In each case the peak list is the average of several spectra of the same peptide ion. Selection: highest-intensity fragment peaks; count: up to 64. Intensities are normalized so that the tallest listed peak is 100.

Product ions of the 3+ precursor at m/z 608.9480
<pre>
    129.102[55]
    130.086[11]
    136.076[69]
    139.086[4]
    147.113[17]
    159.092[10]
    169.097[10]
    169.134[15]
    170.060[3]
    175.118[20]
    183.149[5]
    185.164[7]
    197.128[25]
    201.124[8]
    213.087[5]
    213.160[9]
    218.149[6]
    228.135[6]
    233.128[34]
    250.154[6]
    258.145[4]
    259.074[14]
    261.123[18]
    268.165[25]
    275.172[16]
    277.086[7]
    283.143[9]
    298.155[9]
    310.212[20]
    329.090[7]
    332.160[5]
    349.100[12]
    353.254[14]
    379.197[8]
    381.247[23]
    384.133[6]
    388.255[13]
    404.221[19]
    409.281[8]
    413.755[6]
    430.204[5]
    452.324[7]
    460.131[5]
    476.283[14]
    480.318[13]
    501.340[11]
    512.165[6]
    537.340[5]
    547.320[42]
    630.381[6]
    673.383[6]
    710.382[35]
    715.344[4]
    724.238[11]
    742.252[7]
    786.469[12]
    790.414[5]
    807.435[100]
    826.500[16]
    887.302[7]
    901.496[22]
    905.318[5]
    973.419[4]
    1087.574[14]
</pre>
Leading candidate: TEC[Carbamidomethyl]GMYYLPYATSLR, probability 99%
Formula: C81H121N19O25S2 | Theoretical neutral mass: 1823.8222 Da | Bond coverage: 7 of 14 | Source protein: Glutamate--cysteine ligase (gshA, P0A6W9) | Species: Escherichia coli | Stretches of unproven order: T1-Y6, T12-L14
Peak assignments: 136.076 [imm(Y)], 175.118 [y1], 213.087 [b2-H2O], 332.160 [internal-PYA], 349.100 [internal-C[Carbamidomethyl]GM], 404.221 [y7^2], 476.283 [y4], 512.165 [internal-C[Carbamidomethyl]GMY], 547.320 [y5], 710.382 [y6], 724.238 [b6-H2O], 742.252 [b6], 790.414 [y7-NH3], 807.435 [y7], 887.302 [b7-H2O], 905.318 [b7]

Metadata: Sample origin: Escherichia coli. Acquired with HCD fragmentation.